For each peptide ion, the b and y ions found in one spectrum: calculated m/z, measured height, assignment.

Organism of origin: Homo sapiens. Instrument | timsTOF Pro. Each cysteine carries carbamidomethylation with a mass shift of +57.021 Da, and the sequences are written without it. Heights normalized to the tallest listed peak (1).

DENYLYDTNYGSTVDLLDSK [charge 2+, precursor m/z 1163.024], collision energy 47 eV
```text
349.172 = 1.00 y3
359.120 = 0.69 b3
522.183 = 0.83 b4
635.267 = 0.58 b5
690.367 = 0.08 y6
798.330 = 0.62 b6
913.357 = 0.50 b7
1014.405 = 0.72 b8
1034.536 = 0.79 y10
1197.600 = 0.77 y11
1311.643 = 0.71 y12
1527.717 = 0.28 y14
```

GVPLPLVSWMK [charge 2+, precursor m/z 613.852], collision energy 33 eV
```text
254.150 = 0.39 b3
464.233 = 0.25 y3
551.265 = 0.28 y4
650.333 = 0.46 y5
763.417 = 0.33 y6
860.470 = 1.00 y7
973.554 = 0.19 y8
1070.607 = 0.28 y9
```

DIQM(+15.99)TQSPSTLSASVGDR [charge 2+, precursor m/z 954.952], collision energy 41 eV
```text
357.177 = 0.63 b3
533.268 = 1.00 y5
604.305 = 0.75 y6
605.260 = 0.77 b5
691.337 = 0.55 y7
820.351 = 0.57 b7
1089.553 = 0.65 y11
1105.483 = 1.00 b10
1176.585 = 0.49 y12
```

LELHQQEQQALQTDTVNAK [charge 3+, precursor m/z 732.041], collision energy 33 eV
```text
503.751 = 1.00 b8^2+
532.309 = 0.38 y5
567.781 = 0.43 b9^2+
603.299 = 0.75 b10^2+
621.336 = 0.45 b5
647.336 = 0.06 y6
748.384 = 0.72 y7
749.394 = 0.80 b6
876.442 = 0.47 y8
878.437 = 0.22 b7
989.526 = 0.54 y9
1006.495 = 0.25 b8
1134.554 = 0.33 b9
1205.591 = 0.65 b10
1318.675 = 0.48 b11
```